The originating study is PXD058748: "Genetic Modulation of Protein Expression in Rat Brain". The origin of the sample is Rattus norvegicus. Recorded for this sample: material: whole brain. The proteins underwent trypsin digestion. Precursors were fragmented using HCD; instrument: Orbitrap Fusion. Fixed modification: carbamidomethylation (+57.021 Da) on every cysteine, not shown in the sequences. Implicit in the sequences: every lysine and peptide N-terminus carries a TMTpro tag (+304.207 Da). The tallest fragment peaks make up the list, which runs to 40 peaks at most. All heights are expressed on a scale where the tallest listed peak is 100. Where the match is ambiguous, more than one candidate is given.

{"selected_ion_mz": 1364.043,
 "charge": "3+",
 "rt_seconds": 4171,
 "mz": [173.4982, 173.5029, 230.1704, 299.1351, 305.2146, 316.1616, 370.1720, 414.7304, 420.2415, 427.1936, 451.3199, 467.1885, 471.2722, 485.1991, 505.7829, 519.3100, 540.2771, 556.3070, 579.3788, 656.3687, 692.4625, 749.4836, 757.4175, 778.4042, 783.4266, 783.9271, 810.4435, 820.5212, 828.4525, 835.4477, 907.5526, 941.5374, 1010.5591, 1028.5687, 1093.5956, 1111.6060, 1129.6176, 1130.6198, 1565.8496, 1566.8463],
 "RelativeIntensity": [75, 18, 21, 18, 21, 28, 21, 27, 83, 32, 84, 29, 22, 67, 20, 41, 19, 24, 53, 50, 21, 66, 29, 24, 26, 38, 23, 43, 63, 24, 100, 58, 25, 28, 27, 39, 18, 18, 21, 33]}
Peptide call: DVHTALSTPGSGQLPGTNDLASTPGSGSSSVSAGLQK [90%]
PTMs: only the fixed ones
Elemental formula: C160[13C]14H287N45[15N]4O63
Theoretical neutral mass: 4089.1111 Da
Explained intensity: 85%
Cleavages seen: 16 of 36
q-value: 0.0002
Source protein: Disabled homolog 2-interacting protein (Dab2ip, Q6P730)
Matched peaks:
299.1351,internal-PGSG
305.2146,whole tag
370.1720,internal-PGTN
414.7304,b_5++
420.2415,b_1+
427.1936,internal-PGSGQ
451.3199,y_1+
471.2722,b_6++
485.1991,internal-PGTND
505.7829,b_7-H2O++
519.3100,b_2+
540.2771,internal-PGSGQL
556.3070,b_8-H2O++
579.3788,y_2+
656.3687,b_3+
692.4625,y_3+
749.4836,y_4+
757.4175,b_4+
778.4042,b_13++
783.4266,y_14++
783.9271,y_14++ M+1
810.4435,b_5-H2O+
820.5212,y_5+
828.4525,b_5+
907.5526,y_6+
941.5374,b_6+
1010.5591,b_7-H2O+
1028.5687,b_7+
1111.6060,b_8-H2O+
1129.6176,b_8+
1130.6198,b_8+ M+1
1565.8496,y_14+
1566.8463,y_14+ M+1